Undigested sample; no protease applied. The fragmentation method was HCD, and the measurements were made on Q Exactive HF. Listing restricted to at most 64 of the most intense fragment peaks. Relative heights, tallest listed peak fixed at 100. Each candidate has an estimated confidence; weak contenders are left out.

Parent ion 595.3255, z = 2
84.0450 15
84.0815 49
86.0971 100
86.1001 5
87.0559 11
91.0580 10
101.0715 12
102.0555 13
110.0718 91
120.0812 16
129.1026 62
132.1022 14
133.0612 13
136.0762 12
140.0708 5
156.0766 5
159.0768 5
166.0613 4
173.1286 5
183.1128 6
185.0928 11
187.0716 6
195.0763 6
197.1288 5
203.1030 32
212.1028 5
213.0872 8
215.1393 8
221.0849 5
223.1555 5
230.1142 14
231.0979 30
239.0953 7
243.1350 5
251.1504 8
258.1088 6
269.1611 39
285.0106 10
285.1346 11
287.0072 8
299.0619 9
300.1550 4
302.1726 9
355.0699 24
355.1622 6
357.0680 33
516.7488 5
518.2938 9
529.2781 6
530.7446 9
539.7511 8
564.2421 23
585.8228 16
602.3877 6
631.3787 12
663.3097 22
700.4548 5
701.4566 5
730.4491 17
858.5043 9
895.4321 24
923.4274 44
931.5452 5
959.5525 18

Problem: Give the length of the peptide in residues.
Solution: The peptide is 10 residues long.

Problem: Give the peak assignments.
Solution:
  132.1022 y1
  518.2938 y4
  631.3787 y5
  730.4491 y6
  858.5043 y7
  959.5525 y8
  231.0979 b2
  215.1393 y2-H2O
  213.0872 b2-H2O
  203.1030 a2
  84.0450 imm. E-H2O
  86.0971 imm. L/I
  101.0715 imm. Q
  102.0555 imm. E

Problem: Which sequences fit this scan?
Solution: TETQVIRETL
Confidence: firm, 99%
Apparently also in the isolation window: REYDVPYHI (2+, m/z 596.30): y2 269.1611, y4 529.2781, b4 564.2421, b5 663.3097, b7 923.4274